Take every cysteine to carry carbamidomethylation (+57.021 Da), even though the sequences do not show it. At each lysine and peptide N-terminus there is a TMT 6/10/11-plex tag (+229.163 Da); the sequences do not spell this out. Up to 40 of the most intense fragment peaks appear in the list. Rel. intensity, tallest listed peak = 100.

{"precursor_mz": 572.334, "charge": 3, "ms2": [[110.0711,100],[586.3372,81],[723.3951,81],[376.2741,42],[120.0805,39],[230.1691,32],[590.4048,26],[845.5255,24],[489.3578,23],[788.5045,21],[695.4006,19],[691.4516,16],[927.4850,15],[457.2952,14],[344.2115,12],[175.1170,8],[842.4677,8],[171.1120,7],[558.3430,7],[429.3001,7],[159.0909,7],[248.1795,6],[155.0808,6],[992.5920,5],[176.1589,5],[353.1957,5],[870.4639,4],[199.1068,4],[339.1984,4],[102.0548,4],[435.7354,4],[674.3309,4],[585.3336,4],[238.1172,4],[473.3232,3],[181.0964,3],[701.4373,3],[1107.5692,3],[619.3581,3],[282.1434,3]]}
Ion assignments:
m/z 102.0548: E immonium
m/z 110.0711: H immonium
m/z 120.0805: F immonium
m/z 155.0808: internal GP
m/z 171.1120: internal PT-CO
m/z 181.0964: internal PT-H2O
m/z 199.1068: internal PT
m/z 230.1691: intact tag
m/z 344.2115: b1
m/z 353.1957: b4-H2O++
m/z 376.2741: y1
m/z 429.3001: a2
m/z 435.7354: b5++
m/z 457.2952: b2
m/z 489.3578: y2
m/z 558.3430: a3
m/z 586.3372: b3
m/z 590.4048: y3
m/z 691.4516: y4
m/z 695.4006: a4
m/z 723.3951: b4
m/z 788.5045: y5
m/z 842.4677: a5
m/z 845.5255: y6
m/z 870.4639: b5
m/z 927.4850: b6
m/z 992.5920: y7
m/z 1107.5692: b8-H2O
Putative peptide: NIEHFGPTTLK - confident, 99%
Molecular formula: C73[13C]8H129N17[15N]2O21 | Monoisotopic mass: 1713.9820 Da | Protein: THUMP domain-containing protein (NEMVEDRAFT_v1g167545, A7S7Y0) | Protein positions: 194-204 | Species: Nematostella vectensis | Stretches of unproven order: none

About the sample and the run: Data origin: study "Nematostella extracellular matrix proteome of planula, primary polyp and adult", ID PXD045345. This one is from Nematostella vectensis. Recorded for this sample: material: decellularized mesoglea (extracellular matrix). enzyme=trypsin. The measurements were made on Q Exactive.